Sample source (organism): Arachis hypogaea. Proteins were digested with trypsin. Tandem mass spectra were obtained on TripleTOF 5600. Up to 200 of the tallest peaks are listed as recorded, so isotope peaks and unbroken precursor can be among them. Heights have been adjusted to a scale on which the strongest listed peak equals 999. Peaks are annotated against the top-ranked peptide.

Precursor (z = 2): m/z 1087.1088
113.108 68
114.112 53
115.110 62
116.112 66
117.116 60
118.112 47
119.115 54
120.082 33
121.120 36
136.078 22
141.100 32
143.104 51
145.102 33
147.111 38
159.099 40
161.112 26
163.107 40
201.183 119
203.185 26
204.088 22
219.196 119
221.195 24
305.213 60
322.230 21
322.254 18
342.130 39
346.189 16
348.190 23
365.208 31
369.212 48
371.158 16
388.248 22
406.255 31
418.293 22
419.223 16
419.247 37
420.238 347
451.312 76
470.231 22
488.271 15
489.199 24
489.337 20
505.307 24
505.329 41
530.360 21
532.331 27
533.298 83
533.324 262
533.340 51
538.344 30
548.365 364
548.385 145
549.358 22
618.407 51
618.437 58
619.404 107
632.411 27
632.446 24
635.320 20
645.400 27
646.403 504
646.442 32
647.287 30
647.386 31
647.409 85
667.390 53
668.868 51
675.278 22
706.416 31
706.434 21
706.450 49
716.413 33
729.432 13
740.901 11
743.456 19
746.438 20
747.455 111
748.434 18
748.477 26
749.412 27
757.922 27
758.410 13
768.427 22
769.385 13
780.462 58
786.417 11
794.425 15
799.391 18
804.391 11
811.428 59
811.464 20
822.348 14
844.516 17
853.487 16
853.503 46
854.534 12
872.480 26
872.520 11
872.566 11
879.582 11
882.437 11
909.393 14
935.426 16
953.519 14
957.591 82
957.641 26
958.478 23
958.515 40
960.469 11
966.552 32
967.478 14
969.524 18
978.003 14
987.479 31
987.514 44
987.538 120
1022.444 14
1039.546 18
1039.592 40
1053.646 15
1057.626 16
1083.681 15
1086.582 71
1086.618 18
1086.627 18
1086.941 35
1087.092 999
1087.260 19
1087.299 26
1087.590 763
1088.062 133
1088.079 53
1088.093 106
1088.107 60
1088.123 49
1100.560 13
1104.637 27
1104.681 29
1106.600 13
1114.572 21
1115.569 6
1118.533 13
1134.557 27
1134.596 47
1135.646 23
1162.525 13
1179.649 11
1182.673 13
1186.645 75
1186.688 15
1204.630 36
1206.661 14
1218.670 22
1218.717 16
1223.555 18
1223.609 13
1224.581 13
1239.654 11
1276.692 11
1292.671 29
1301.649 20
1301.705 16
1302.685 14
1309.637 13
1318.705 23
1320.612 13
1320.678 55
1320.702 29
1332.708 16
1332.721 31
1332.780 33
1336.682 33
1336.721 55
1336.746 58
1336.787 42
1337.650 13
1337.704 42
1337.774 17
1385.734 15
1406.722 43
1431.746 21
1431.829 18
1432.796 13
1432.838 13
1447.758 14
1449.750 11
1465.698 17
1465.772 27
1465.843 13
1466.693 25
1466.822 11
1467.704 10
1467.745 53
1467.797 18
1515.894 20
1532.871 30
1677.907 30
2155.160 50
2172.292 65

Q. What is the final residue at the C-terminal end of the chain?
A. Lysine, i.e. K.

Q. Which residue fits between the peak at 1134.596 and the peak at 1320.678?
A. The gap amounts to 186.082; the matching residue is tryptophan (W) at residue mass 186.079.

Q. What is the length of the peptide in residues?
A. Peptide length = 13 residues.

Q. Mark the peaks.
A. 1087.09 [prec++]; 1087.59 [prec++ M+1]; 646.40 [b3]; 548.37 [y2]; 420.24 [b1]; 533.32 [b2]; 987.54 [b6]; 619.40 [y3]; 1088.09 [prec++ M+2]; 451.31 [y1]; 1186.65 [y7]; 113.11 [tag reporter]; 116.11 [tag reporter]; 115.11 [tag reporter]; 305.21 [whole tag]; 117.12 [tag reporter]; 1320.68 [b8]; 119.12 [tag reporter]; 114.11 [tag reporter]; 1467.75 [b9]; 618.41 [a3]; 1134.60 [b7]; 118.11 [tag reporter]; 853.50 [y5]; 505.33 [a2]; 1039.59 [y6]; 342.13 [internal PED]; 121.12 [tag reporter]; 1292.67 [a8]; 489.20 [internal PEDF]; 675.28 [internal PEDFW]; 530.36 [y2-H2O]; 706.43 [y4]; 743.46 [b4]; 969.52 [b6-H2O]; 1302.69 [b8-H2O]; 1106.60 [a7]; 1449.75 [b9-H2O]

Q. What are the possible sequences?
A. [iTRAQ8plex]-DLLPEDFWFSAPK[iTRAQ8plex] (0.99)